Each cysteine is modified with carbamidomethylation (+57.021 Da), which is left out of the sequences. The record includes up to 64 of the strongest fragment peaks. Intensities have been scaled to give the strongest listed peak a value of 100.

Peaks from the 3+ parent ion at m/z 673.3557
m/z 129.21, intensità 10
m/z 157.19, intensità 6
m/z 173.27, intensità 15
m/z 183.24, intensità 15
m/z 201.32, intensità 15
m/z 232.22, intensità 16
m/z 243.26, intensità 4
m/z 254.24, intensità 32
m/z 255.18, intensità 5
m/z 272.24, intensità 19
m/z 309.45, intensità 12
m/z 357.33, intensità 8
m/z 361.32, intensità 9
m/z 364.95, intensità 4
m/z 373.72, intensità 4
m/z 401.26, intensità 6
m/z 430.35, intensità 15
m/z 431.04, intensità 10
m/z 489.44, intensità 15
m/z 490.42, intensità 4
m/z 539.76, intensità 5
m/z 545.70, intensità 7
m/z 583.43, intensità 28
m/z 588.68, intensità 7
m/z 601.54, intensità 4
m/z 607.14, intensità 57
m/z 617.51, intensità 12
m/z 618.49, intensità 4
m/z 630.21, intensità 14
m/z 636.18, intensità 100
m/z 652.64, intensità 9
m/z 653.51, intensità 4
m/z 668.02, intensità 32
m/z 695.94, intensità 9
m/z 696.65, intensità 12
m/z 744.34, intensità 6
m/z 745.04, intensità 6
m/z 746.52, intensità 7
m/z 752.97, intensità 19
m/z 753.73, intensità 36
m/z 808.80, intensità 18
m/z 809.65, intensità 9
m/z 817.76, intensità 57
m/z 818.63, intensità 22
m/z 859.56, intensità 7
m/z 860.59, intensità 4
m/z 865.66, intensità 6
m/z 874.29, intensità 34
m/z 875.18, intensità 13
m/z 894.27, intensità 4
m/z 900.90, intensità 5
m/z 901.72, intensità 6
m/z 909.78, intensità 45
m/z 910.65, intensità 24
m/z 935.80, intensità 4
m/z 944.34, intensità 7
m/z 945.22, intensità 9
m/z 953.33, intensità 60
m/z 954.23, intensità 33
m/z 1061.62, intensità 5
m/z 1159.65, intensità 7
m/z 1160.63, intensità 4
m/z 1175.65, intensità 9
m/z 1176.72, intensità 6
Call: unknown

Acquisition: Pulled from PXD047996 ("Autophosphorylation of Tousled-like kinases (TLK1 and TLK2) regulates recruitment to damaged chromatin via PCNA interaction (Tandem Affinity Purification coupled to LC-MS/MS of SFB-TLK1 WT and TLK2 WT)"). The sample material stems from Homo sapiens. The mass spectrometer used for acquisition was Orbitrap Fusion. Low-resolution MS/MS; allow 0.5 m/z on fragment masses.